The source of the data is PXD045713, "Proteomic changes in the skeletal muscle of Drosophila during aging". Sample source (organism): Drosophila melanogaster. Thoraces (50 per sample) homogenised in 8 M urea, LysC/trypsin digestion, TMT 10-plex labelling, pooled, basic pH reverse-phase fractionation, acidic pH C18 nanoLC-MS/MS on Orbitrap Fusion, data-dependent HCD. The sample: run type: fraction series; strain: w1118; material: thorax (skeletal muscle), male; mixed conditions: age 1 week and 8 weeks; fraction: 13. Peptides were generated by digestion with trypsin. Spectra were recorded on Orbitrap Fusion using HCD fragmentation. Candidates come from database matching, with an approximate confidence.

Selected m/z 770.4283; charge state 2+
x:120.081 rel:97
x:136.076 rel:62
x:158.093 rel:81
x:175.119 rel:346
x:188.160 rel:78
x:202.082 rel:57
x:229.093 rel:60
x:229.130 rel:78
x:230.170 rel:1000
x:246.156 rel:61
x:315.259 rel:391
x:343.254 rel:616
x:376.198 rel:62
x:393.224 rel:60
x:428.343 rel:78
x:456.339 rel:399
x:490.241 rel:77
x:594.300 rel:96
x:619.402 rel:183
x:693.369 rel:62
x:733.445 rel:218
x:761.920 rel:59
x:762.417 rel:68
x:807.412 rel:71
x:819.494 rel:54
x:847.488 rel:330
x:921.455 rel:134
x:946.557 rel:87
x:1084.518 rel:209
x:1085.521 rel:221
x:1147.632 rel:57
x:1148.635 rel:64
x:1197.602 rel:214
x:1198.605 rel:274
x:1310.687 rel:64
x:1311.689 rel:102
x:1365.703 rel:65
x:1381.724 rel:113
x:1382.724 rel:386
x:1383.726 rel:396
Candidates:
1. (tmt)-LLYNNVSNFAR: 99%
Modifications: a TMT 6/10/11-plex tag on the N-terminus; Formula: C67[13C]4H111N18[15N]O19; Error: +0.8 ppm; Explained intensity: 83%; Bonds covered: 9 of 10; Protein match: Clathrin heavy chain (Chc, P29742); Organism: Drosophila melanogaster
Fragment assignments: imm. F 120.081, imm. Y 136.076, y1-17 158.093, y1 175.119, internal SN 202.082, internal NN 229.093, y2-17 229.130, tag ion 230.170, y2 246.156, a1 315.259, b1 343.254, y3-17 376.198, y3 393.224, a2 428.343, b2 456.339, y4-17 490.241, y5 594.300, b3 619.402, y6 693.369, b4 733.445, prec-17^2 761.920, prec-17^2 iso1 762.417, y7 807.412, a5 819.494, b5 847.488, y8 921.455, b6 946.557, y9 1084.518, y9 iso1 1085.521, b8 1147.632, b8 iso1 1148.635, y10 1197.602, y10 iso1 1198.605